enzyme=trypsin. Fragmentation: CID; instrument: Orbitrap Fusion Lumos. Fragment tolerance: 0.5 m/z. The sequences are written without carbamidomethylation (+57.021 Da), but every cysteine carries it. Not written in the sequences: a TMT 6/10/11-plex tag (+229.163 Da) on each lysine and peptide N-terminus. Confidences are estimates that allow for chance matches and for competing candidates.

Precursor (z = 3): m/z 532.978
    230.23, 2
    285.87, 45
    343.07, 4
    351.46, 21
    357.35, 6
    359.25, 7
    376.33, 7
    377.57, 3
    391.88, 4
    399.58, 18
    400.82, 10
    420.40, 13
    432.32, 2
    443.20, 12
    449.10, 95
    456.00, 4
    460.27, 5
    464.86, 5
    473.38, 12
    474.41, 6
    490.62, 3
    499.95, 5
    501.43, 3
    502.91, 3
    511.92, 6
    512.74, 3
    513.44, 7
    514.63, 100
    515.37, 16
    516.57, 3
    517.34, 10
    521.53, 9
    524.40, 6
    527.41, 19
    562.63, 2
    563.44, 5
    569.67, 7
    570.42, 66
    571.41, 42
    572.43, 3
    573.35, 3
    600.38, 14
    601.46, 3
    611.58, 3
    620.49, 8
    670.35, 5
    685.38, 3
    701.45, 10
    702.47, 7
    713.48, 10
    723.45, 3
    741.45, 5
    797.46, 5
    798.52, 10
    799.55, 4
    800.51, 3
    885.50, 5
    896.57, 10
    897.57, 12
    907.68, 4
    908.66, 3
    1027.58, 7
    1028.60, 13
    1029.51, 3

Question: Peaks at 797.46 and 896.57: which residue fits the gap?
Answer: Observed 99.11, residue mass 99.07, matched to valine (V).

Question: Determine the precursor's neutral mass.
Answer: A neutral mass of 1595.912 Da follows from (m/z − 1.00728) × 3.

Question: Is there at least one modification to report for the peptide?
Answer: Modifications to report: none.

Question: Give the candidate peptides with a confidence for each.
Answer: ENPNLVMPPK
Certainty: almost certain

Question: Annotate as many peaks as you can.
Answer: 514.63 is y7^2 or b7^2, 449.10 is b6^2, 570.42 is y3, 285.87 is y3^2 or b3^2, 351.46 is y4^2, 527.41 is prec-18^3, 399.58 is b5^2, 473.38 is y2, 896.57 is b6, 701.45 is y4, 376.33 is y1, 359.25 is b1, 797.46 is b5

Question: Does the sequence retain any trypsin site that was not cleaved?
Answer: No.

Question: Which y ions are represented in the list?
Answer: y1, y2, y3 and y4.

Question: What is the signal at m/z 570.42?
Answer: m/z 570.42 is due to y3, that is, the last 3 residues (PPK), charge 1+.

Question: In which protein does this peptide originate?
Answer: Protein flightless-1 homolog (FLII, Q13045), residues 372 to 381.